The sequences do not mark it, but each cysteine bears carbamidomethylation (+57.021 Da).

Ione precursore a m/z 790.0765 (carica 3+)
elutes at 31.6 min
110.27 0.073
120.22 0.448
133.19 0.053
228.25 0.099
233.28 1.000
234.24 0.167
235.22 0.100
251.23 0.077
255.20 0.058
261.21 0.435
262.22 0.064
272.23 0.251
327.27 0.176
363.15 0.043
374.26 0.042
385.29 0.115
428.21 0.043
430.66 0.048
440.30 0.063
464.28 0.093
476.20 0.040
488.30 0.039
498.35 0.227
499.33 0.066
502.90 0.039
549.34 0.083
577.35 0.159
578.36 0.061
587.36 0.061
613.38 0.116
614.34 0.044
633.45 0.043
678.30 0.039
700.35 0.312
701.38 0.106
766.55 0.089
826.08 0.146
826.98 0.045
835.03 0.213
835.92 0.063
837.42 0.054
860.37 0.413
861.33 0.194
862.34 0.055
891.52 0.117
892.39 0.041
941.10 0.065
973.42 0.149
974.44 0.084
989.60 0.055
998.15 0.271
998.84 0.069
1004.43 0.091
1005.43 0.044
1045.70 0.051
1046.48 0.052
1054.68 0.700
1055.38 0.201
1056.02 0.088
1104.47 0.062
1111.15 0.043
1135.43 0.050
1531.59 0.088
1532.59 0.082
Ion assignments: a2 (233.28), y18 2+ (1054.68), imm. F (120.22), b2 (261.21), y7 (860.37), y6 or b6 (700.35), y17 2+ (998.15), y2 (272.23), y4 (498.35), y14 2+ or b14 2+ (835.03), y7 isotope (861.33), y8 (973.42), b14-H2O 2+ or y14-H2O 2+ (826.08), y15 2+ (891.52), y5 (613.38), y3 (385.29), y13 2+ (766.55), y8 isotope (974.44), y4 isotope (499.33), y16 2+ (941.10), y9 (1104.47), b5 (587.36), y2-NH3 (255.20), b7 (837.42), y18-H2O 2+ (1045.70), y7 2+ (430.66), y5 isotope (614.34), y19 2+ (1111.15), b3 (374.26), b4 (488.30)
Matches:
1. FIINVIHPTNDMLCSDIIPR: 0.99
Elemental formula: C105H170N28O30S2; Monoisotopic mass: 2367.2079 Da; Precursor error: -0.1 ppm; Intensity explained: 69%; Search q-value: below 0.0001; Species: Drosophila melanogaster; Observed mass: 2367.208 Da

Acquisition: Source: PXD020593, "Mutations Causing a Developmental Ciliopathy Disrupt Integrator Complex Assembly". The study's record names Drosophila melanogaster and Homo sapiens. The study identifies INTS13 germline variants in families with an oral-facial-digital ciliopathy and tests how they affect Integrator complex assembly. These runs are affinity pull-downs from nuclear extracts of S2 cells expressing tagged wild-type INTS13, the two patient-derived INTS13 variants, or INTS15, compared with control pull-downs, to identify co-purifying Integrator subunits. For digestion, trypsin was used. What were the spectra measured on? Orbitrap Fusion. MS2 resolution: low (0.5 m/z tolerance).